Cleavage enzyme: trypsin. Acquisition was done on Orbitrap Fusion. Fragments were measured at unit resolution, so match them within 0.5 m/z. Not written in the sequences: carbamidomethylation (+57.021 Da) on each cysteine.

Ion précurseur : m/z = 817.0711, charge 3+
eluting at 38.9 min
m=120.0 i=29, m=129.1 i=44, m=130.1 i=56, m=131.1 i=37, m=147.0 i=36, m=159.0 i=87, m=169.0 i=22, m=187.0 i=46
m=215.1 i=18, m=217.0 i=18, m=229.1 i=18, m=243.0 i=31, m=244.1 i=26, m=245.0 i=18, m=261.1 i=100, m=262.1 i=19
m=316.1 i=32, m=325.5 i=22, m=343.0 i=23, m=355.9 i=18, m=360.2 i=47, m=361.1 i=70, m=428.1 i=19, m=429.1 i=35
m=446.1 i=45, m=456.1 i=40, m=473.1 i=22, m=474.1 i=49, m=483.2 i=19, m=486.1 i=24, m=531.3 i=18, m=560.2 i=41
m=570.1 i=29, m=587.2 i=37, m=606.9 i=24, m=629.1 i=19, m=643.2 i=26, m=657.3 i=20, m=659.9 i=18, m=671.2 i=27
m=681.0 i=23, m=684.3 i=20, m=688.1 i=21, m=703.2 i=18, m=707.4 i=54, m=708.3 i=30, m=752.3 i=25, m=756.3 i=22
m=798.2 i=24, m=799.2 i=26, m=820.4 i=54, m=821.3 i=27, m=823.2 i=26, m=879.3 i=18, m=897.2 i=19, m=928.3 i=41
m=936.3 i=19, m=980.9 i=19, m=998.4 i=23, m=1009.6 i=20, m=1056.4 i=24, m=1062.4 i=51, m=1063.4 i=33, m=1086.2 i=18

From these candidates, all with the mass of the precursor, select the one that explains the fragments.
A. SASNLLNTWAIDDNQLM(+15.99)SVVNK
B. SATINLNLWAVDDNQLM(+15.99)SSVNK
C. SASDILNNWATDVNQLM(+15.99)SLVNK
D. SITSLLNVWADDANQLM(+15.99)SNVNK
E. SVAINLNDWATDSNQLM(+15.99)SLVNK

C

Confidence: 0.99
Interpreted peaks: y1+ +K at 147.0; y2+ +N at 261.1; y3+ +V at 360.2; y5+ +SL at 560.2; y6+ +M(+15.99) at 707.4; y7+ +L at 820.4; y9+ +NQ at 1062.4; b4+ at 361.1; b5+ +I at 474.1; y1-H2O+ at 129.1; y2-H2O+ at 243.0; b7-NH3+ at 684.3; b4-H2O+ or y3-NH3+ at 343.0; b11++ or b6+ at 587.2; y6+ 13C at 708.3; y7+ 13C at 821.3; y9+ 13C at 1063.4